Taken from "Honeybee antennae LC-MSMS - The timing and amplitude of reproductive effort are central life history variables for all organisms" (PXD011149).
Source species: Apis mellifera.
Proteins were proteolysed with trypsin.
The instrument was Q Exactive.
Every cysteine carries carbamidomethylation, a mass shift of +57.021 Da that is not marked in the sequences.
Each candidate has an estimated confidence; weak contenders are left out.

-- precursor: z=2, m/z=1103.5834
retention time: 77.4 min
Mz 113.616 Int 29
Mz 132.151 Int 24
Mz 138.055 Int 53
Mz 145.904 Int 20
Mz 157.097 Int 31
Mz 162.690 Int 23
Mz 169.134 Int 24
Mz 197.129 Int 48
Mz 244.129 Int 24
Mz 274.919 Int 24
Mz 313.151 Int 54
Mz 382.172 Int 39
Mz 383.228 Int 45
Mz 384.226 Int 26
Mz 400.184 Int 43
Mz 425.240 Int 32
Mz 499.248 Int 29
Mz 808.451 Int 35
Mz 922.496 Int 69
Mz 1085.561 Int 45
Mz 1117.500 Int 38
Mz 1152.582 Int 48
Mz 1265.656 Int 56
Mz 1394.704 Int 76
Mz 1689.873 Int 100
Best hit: VGSSVSPVVELTENNGLYTLK
P(correct): 0.90
Close rivals: none in contention
Mods: none; Formula: C97H160N24O34; Theoretical neutral mass: 2205.1529 Da; Precursor error: -0.3 ppm; Explained intensity: 65%; Bonds covered: 8 of 20; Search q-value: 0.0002; Neutral mass: 2205.152 Da; Residues whose order the peaks leave open: V1-G2, S4-S6, P7-V9, T12-E13, N15-K21
Assignments: y7 = 808.451, y8 = 922.496, y10 = 1152.582, y11 = 1265.656, y12 = 1394.704, y15 = 1689.873, b2 = 157.097, b3 = 244.129, b4-18 = 313.151, b6-18 = 499.248, internal-PV-28 = 169.134, internal-PV = 197.129, internal-VSPV = 383.228, internal-PVVE = 425.240